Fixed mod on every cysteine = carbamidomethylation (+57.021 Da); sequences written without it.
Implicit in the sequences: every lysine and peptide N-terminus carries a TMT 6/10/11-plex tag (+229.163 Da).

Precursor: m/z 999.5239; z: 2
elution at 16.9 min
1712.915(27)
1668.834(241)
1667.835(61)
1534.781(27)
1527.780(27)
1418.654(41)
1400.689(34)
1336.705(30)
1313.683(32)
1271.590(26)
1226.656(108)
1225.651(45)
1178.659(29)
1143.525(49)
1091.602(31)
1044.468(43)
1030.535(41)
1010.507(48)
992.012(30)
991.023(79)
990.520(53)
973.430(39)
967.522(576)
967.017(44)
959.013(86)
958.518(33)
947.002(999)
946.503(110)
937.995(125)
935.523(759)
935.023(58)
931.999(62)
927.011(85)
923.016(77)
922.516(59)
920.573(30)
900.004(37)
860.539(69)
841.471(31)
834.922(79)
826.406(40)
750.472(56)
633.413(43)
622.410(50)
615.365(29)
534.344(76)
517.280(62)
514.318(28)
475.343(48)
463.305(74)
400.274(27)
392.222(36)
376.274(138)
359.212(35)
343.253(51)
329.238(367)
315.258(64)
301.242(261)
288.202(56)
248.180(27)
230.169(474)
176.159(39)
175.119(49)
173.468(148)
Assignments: 376.274 (y1) | 463.305 (y2) | 534.344 (y3) | 633.413 (y4) | 860.539 (y6) | 343.253 (b1) | 400.274 (b2) | 514.318 (b3) | 615.365 (b4) | 1534.781 (y13-CH4SO) | 315.258 (a1) | 967.522 (p-CH4SO++) | 990.520 (p-H2O++) | 230.169 (cleaved tag) | 991.023 (p-H2O++ M+1)
Shortlist:
#1 IGNTGGM(+15.99)M(+15.99)DNIVASK - good
PTMs: oxidation on M7 and oxidation on M8 | Calculated monoisotopic mass: 1997.0327 Da | Error: +0.3 ppm | Explained intensity: 27% | Organism: Chaetomium thermophilum | Observed mass: 1997.033 Da | Residues the ladder does not order: G5-D9, N10-I11

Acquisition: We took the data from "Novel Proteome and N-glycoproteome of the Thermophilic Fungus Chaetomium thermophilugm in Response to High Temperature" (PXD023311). The sample material stems from Thermochaetoides thermophila. Sample conditions: strain: CGMCC 3.17990; material: mycelium; medium: CCM medium; time: 3 days growth; temperature: 30, 50 and 55 °C mixed in one TMT set; fraction: 5. Enzyme used for proteolysis: trypsin. Fragmentation by HCD; spectra measured on Q Exactive Plus.